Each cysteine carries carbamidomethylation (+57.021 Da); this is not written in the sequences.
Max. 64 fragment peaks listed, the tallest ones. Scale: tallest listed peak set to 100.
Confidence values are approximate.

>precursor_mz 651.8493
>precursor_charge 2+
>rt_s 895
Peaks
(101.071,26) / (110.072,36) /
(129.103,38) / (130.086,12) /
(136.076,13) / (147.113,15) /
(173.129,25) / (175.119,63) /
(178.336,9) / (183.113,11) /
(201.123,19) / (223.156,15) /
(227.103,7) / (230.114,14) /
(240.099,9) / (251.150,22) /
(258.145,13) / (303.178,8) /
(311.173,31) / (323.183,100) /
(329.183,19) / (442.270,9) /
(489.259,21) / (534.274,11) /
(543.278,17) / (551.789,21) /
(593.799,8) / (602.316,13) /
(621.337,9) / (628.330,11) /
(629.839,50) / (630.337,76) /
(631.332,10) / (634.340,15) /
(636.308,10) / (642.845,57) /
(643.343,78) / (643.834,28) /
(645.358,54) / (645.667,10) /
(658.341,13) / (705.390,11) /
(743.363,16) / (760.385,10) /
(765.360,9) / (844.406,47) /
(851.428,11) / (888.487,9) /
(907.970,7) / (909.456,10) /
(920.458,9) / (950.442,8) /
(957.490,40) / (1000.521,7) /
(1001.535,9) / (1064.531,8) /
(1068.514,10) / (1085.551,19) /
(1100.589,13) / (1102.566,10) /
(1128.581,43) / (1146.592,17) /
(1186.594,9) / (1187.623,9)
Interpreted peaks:
- 175.119: y1 +R
- 303.178: y2 +Q
- 489.259: y3 +W
- 645.358: y4 +R
- 760.385: y5 +D
- 1102.566: y8 +QLT
- 551.789: y8(2+)
- 602.316: y9(2+) +T
- 201.123: b2 +VT
- 329.183: b3 +Q
- 442.270: b4 +L
- 658.341: b6 +TD
- 1000.521: b8 +RW
- 1128.581: b9 +Q
- 628.330: y4-NH3
- 743.363: y5-NH3
- 844.406: y6-NH3
- 957.490: y7-NH3
- 1085.551: y8-NH3
- 543.278: y8-NH3(2+)
- 1186.594: y9-NH3
- 593.799: y9-NH3(2+)
- 183.113: b2-H2O
- 311.173: b3-H2O
- 173.129: a2
- 1100.589: a9
- 642.845: precursor-H2O(2+)
- 643.343: precursor-NH3(2+)
- 230.114: internal TQ
- 101.071: immonium Q
Best candidate: VTQLTDRWQR (0.99)
Molecular formula: C56H91N19O17 | Error: +0.0 ppm | Bond coverage: 9 of 9

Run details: Digestion enzyme: trypsin. Spectra were acquired on Q Exactive.